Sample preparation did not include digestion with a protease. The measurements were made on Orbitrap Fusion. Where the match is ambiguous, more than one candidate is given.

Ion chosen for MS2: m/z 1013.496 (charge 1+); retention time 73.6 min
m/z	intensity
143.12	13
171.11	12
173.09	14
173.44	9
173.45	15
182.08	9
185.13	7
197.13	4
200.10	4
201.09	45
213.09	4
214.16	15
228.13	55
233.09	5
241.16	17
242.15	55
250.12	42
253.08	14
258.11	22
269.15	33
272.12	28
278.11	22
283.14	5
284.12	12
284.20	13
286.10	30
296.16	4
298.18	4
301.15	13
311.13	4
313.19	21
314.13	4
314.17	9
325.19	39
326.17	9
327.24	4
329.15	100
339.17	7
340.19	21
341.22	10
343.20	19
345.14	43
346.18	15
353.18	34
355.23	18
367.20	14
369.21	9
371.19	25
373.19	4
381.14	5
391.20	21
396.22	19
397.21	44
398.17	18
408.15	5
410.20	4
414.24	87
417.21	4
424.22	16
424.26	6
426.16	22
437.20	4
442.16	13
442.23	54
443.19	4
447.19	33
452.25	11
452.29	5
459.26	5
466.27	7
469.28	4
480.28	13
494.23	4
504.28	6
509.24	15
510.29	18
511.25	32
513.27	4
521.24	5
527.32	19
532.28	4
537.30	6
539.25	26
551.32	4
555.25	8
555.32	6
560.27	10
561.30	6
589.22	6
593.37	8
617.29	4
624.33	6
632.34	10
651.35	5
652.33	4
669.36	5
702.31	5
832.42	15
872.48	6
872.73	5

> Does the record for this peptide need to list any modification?
No, nothing to report.

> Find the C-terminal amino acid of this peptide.
That is tyrosine (Y).

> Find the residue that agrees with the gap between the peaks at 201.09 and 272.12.
The spacing of 71.03 matches alanine (A), whose residue mass is 71.04.

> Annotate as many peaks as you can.
ion	m/z
y1 +Y	182.08
y2 +Y	345.14
b2 +AE	201.09
b3 +A	272.12
b4 +G	329.15
b5 +I	442.23
b6 +L	555.32
b7 +N	669.36
b8 +Y	832.42
y4-NH3	555.25
b4-H2O	311.13
b5-H2O	424.22
b6-H2O	537.30
b7-H2O	651.35
b7-NH3	652.33
a2	173.09
a4	301.15
a5	414.24
a6	527.32
internal AGI	242.15
internal EAG	258.11
internal GIL	284.20
internal ILN	341.22
internal AGIL	355.23
internal EAGI	371.19
internal LNY	391.20
internal ILNY	504.28

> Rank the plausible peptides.
AEAGILNYY, 99%

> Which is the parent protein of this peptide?
Nucleic acid dioxygenase ALKBH1 (ALKBH1, Q13686), residues 214 to 222.

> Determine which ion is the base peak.
Ion: b4. m/z: 329.15. Corresponds to the first 4 residues (AEAG), charge 1+.

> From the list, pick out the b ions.
b2, b3, b4, b5, b6, b7 and b8.